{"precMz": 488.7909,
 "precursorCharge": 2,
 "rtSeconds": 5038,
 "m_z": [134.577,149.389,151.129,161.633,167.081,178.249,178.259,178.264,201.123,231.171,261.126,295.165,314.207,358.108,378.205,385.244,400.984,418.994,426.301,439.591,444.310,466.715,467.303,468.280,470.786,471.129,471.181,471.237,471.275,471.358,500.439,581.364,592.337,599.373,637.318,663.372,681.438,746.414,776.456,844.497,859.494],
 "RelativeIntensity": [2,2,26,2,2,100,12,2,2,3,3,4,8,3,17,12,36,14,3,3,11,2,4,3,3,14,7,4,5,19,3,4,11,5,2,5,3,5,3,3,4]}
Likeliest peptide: SLIATIM[+15.9949]LV - 0.99
Mass error: -0.2 ppm
Explained intensity: 21%
Cleavages seen: 6 of 8
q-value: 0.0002
From protein: Adenylate cyclase type 3 (ADCY3, O60266)
Organism: Homo sapiens
Order taken from the database: S1-L2, T5-I6
Marked peaks: 231.17 (y2); 378.21 (y3); 592.34 (y5); 663.37 (y6); 776.46 (y7); 201.12 (b2); 314.21 (b3); 385.24 (b4); 599.37 (b6); 746.41 (b7); 859.49 (b8); 468.28 (b5-18); 581.36 (b6-18)

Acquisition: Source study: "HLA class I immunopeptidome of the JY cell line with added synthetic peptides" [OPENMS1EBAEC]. The sample was prepared from Homo sapiens. Sample details: strain: JY cell line. Sample preparation did not include digestion with a protease. Fragmentation used: CID.